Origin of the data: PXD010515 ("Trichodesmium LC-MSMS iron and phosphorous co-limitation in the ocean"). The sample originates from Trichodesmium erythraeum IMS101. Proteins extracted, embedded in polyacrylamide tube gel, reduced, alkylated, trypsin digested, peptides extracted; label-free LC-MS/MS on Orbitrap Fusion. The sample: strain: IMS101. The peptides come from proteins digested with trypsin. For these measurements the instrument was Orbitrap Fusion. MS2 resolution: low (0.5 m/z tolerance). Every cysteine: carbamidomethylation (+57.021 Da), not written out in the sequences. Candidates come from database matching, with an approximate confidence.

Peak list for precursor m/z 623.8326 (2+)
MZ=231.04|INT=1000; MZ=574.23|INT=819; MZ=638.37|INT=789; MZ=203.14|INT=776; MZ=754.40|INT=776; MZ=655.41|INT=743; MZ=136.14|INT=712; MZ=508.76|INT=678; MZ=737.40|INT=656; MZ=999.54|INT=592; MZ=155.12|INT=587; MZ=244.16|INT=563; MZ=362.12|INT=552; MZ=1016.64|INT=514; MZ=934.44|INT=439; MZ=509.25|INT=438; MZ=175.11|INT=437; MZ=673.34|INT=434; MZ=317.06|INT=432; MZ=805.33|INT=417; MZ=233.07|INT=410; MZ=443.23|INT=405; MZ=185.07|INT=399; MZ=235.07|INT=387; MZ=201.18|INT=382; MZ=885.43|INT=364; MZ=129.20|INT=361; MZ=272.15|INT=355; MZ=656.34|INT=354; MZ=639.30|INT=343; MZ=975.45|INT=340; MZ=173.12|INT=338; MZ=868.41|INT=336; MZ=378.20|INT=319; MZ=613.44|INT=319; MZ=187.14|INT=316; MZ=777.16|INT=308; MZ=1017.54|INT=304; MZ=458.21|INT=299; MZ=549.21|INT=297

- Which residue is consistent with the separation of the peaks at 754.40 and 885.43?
  The spacing comes out at 131.03. That corresponds to methionine (M), residue mass 131.04.

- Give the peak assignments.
  - y1, 175.11
- y2, 272.15
- y6, 655.41
- y7, 754.40
- y8, 885.43
- y8^2+, 443.23
- y9, 1016.64
- y9^2+, 508.76
- b2, 231.04
- b3, 362.12
- b9, 975.45
- a2, 203.14
- b5-H2O or y10^2+, 574.23
- y6 iso1, 656.34
- y9 iso1, 1017.54

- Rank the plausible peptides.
  VMMMVGGLRPR
ID confidence: 99%

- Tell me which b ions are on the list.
  b2, b3 and b9.